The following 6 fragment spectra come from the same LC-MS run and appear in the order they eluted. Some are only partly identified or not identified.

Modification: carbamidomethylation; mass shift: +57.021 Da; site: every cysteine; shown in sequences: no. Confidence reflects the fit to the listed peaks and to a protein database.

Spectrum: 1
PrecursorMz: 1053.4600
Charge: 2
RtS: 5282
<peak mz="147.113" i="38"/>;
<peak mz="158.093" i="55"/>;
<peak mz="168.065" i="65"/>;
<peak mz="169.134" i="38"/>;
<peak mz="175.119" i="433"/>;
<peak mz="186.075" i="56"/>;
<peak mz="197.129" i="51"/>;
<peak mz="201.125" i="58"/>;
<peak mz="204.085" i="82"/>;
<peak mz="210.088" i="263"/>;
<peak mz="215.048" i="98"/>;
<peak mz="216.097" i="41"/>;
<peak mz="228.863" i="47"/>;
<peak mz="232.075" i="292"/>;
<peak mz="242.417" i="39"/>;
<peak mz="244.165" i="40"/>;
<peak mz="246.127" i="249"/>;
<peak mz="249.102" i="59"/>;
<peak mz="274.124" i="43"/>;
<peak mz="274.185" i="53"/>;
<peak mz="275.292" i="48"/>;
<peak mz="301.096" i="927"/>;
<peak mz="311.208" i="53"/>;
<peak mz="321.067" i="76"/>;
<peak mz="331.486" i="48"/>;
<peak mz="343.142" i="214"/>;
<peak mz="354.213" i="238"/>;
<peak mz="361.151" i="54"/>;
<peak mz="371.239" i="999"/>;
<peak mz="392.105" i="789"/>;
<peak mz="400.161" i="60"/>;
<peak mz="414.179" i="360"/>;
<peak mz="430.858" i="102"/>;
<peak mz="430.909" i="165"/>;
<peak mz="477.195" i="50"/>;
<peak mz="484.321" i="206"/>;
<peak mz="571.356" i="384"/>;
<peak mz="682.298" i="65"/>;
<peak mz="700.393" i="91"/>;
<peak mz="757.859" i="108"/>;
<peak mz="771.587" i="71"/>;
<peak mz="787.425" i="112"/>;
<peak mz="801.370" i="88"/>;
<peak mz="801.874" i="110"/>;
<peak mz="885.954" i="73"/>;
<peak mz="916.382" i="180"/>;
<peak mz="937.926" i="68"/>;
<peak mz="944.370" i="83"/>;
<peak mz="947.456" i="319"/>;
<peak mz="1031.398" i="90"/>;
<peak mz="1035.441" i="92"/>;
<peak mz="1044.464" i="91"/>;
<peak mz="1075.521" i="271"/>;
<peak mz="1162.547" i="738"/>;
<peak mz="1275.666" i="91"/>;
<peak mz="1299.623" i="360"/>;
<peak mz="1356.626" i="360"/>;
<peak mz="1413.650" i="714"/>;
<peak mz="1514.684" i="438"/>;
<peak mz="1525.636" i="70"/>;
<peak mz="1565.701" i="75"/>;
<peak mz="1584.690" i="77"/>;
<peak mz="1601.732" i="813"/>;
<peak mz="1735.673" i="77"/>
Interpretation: ACCISTGGHSQCSESLPVR, very high, 99%
Fragment annotation: 371.239: y3, 1601.732: y15, 392.105: b3, 1162.547: y10, 1413.650: y13, 1514.684: y14, 175.119: y1, 571.356: y5, 1356.626: y12, 1299.623: y11, 947.456: y8, 232.075: b2, 1075.521: y9, 246.127: internal CI-CO, 354.213: y3-NH3, 343.142: internal CIS-H2O, 484.321: y4, 787.425: y7, 801.874: y15++ isotope, 757.859: y14++, 700.393: y6, 1044.464: precursor-H2O++, 1031.398: b10, 801.370: y15++, 944.370: b9, 1735.673: b16, 1584.690: y15-NH3, 321.067: internal CC, 937.926: y17++, 201.125: internal IS, 158.093: y1-NH3, 361.151: internal CIS, 274.185: y2, 197.129: internal PV, 274.124: internal CI, 216.097: internal SQ, 169.134: internal PV-CO

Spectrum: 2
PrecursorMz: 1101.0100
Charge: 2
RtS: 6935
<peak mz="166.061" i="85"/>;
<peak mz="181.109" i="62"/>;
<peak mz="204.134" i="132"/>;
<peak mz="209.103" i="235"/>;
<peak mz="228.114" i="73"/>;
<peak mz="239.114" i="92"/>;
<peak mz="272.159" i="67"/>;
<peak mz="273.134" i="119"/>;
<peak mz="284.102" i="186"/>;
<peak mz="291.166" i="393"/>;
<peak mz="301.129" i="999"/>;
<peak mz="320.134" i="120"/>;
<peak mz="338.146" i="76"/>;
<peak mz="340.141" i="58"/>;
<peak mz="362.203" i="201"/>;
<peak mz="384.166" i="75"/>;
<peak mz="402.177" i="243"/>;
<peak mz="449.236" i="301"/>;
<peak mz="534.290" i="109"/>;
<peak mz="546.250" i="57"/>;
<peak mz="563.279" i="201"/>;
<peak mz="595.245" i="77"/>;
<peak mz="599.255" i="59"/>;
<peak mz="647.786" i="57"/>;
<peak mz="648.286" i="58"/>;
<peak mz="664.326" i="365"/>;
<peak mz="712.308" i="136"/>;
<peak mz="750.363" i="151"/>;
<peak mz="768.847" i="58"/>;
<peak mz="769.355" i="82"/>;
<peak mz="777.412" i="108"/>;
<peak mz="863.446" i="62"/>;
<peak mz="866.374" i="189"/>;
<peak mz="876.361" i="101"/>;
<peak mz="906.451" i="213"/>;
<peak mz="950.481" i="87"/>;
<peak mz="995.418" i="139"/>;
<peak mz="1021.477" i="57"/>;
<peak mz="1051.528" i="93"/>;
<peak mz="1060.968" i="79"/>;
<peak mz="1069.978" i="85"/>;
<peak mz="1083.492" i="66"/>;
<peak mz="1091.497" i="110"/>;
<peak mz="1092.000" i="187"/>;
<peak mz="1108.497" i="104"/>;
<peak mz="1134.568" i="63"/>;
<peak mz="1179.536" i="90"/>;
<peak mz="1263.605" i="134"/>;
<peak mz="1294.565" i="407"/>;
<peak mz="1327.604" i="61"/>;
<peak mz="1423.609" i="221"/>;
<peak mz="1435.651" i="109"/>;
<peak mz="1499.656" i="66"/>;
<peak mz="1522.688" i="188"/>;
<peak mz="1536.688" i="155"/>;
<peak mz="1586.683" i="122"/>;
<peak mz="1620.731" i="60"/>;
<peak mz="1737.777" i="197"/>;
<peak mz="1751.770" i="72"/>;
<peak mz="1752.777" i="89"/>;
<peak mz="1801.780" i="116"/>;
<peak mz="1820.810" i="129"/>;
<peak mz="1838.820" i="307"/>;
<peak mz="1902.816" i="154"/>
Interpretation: HAEQERDELADEITNSASGK picked at isotope +1, high, 90%
Fragment annotation: 1294.565: b11, 291.166: y3, 664.326: y7, 1838.820: b16, 449.236: y5, 209.103: b2, 1423.609: b12, 906.451: y9, 563.279: y6, 362.203: y4, 866.374: b7, 1092.000: precursor-NH3++, 1536.688: b13, 995.418: b8, 712.308: b12++, 204.134: y2, 1820.810: b16-H2O, 320.134: b3-H2O, 1091.497: precursor-H2O++, 777.412: y8, 1108.497: b9, 1179.536: b10, 1752.777: b15 isotope, 769.355: b13++ isotope, 595.245: b5, 338.146: b3, 1751.770: b15, 181.109: a2, 648.286: b11++ isotope, 768.847: b13++, 546.250: y6-NH3, 647.786: b11++, 1021.477: y10

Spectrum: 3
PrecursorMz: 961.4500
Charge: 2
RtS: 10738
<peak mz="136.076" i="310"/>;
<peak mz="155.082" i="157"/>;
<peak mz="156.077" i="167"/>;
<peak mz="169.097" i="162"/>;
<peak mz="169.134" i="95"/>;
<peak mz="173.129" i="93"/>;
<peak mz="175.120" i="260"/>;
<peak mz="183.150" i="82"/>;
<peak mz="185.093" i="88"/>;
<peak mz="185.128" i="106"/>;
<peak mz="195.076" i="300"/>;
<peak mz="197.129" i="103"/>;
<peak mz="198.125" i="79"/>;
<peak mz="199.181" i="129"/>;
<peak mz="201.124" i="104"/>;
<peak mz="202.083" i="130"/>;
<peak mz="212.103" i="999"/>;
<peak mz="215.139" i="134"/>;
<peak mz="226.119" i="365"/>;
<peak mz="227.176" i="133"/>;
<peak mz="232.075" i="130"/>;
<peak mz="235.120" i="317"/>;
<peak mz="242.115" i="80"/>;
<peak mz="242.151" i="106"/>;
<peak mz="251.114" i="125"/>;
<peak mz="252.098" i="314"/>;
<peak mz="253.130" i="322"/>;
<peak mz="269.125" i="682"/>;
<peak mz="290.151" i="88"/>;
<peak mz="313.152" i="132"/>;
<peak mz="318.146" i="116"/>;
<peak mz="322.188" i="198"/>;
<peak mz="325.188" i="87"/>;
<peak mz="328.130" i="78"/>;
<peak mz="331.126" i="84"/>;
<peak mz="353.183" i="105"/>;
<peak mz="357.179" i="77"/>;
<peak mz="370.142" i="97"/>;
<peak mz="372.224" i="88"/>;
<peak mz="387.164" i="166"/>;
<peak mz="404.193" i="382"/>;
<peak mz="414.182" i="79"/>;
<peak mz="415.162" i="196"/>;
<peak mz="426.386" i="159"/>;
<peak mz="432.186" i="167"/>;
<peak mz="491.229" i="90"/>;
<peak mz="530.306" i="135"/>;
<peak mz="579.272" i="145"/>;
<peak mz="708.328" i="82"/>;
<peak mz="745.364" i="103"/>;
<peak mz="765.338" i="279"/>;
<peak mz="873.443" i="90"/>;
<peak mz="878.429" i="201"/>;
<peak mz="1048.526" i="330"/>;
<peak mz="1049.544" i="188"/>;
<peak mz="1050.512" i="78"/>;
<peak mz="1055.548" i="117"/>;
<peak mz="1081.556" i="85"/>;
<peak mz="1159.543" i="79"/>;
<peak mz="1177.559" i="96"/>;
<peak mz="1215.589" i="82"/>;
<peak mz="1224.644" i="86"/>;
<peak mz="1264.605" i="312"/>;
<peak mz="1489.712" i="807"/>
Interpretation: NPGYPQSEGLLGECMIR picked at isotope +1, high, 90%
Fragment annotation: 212.103: b2, 1489.712: y13, 269.125: b3, 404.193: a4, 226.119: internal PQ, 1048.526: y9, 252.098: b3-NH3, 1264.605: y11, 136.076: immonium Y, 195.076: b2-NH3, 765.338: y6, 175.120: y1, 878.429: y7, 415.162: b4-NH3, 432.186: b4, 155.082: internal PG, 579.272: y4, 227.176: internal LL, 313.152: internal PQS, 199.181: internal LL-CO, 251.114: b3-H2O, 318.146: internal PGY, 745.364: y13++, 1177.559: y10, 708.328: y5, 414.182: b4-H2O, 1159.543: y10-H2O, 198.125: internal PQ-CO

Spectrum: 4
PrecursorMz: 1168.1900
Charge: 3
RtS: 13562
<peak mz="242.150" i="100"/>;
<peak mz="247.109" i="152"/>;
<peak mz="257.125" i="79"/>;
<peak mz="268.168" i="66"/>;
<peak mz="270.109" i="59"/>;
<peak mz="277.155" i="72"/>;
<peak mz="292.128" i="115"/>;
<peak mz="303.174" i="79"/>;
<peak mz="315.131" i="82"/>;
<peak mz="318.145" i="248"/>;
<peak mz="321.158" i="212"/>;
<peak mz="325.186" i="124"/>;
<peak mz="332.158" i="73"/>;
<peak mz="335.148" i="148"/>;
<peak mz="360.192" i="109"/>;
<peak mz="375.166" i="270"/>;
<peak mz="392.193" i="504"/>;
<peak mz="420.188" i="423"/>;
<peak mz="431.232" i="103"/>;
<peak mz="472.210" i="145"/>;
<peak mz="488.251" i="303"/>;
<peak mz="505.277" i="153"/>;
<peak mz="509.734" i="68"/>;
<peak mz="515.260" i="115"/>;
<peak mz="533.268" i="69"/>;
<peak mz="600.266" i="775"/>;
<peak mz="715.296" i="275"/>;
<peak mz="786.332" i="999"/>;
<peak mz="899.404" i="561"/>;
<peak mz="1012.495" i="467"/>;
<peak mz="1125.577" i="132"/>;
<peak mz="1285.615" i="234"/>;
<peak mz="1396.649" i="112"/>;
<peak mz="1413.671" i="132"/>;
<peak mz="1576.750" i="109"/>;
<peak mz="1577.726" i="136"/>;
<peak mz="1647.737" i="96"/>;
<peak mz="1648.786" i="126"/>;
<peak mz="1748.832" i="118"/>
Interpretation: AGAGYILEDFNEAQCNTAYQCLLIADQHCR picked at isotope +1, low, 40% / AGAGYILEDFNEAQCN(deam)TAYQCLLIADQHCR, very low, 20% / AGAGYILEDFN(deam)EAQCNTAYQCLLIADQHCR, very low, 15% / AGAGYILEDFNEAQ(deam)CNTAYQCLLIADQHCR, very low, 10%
Fragment annotation (first sequence): 786.332: y6, 600.266: y4, 899.404: y7, 392.193: a5, 1012.495: y8, 420.188: b5, 715.296: y5, 1285.615: y10, 505.277: a6, 335.148: y2, 472.210: y3, 1125.577: y9, 1413.671: y11, 1748.832: y14, 515.260: b6-H2O, 292.128: y4-NH3++, 1396.649: y11-NH3, 1576.750: y12, 315.131: internal NEA, 257.125: b4, 277.155: internal YI, 533.268: b6

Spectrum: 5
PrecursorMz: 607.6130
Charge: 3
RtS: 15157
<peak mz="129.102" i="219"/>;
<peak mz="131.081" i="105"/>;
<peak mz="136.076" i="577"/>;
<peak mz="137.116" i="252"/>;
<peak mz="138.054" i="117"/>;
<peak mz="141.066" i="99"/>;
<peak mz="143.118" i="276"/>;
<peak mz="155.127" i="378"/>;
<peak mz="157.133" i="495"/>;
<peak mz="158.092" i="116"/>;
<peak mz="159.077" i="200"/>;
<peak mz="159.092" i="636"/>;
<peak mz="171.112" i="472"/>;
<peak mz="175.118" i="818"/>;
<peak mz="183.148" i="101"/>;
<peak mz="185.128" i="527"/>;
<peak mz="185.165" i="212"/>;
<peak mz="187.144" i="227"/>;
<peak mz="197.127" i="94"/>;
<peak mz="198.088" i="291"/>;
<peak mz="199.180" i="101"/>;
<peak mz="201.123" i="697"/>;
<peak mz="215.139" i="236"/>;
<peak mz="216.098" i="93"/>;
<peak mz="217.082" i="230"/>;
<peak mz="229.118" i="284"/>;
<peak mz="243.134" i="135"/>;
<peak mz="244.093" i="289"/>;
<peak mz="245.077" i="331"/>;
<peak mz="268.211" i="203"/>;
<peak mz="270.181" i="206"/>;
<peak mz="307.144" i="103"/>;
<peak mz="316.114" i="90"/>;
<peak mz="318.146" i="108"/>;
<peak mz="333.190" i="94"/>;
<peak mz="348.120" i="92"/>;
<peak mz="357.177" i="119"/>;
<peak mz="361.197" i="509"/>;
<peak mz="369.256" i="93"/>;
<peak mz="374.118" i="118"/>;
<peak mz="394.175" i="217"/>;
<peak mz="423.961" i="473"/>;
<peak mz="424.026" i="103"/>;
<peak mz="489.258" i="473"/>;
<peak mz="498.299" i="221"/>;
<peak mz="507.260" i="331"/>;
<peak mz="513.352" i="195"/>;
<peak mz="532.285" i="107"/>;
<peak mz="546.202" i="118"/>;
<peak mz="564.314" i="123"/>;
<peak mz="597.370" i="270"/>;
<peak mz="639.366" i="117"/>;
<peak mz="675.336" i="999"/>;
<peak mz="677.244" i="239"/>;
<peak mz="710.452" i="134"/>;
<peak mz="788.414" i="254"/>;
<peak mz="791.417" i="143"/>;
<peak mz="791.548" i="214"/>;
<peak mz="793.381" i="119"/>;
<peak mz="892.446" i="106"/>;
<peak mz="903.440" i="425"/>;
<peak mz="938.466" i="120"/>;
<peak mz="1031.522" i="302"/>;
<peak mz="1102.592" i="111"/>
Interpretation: MTDQ(deam)EAIQDLWQWR, high, 95%
Fragment annotation: 675.336: y4, 175.118: y1, 159.092: immonium W, 361.197: y2, 489.258: y3, 903.440: y6, 507.260: y7-H2O++, 1031.522: y7, 788.414: y5, 677.244: b6, 357.177: internal IQD, 374.118: internal DQ(deam)E, 158.092: y1-NH3, 348.120: b3

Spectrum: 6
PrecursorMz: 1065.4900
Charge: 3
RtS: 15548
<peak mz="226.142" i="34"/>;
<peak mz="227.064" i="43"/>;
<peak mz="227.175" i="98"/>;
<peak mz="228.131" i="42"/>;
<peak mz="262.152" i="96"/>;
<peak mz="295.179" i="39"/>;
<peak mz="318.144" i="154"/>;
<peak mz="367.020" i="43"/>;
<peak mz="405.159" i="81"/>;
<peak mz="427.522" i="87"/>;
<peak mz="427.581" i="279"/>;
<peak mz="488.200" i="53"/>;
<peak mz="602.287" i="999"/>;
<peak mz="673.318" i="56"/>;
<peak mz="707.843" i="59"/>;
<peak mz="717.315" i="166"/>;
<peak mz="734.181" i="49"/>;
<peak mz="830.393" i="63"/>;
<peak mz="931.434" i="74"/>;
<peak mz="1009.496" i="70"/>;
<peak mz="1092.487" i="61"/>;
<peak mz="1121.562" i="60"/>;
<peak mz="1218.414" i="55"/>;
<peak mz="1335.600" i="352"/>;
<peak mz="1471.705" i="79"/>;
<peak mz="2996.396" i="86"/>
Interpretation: STFFNVLTNSQASAENFPFCTIDPNESR picked at isotope +1, low, 50%
Fragment annotation: 602.287: y5, 1335.600: y11, 717.315: y6, 318.144: b3-H2O, 262.152: y2, 405.159: internal PFC, 931.434: y8, 830.393: y7

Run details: The sample analysed here came from Homo sapiens. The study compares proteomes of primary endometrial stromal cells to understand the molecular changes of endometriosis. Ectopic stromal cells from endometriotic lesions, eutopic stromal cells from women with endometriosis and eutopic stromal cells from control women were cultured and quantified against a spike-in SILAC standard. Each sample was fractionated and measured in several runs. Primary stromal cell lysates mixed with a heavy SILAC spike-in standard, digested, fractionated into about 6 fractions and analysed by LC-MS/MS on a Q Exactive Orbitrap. Sample conditions: material: eutopic endometrial stromal cells; clinical group: control (no endometriosis); method: SILAC spike-in standard, Q Exactive LC-MS/MS. The enzyme used for digestion was trypsin. MS2 fragmentation method: HCD.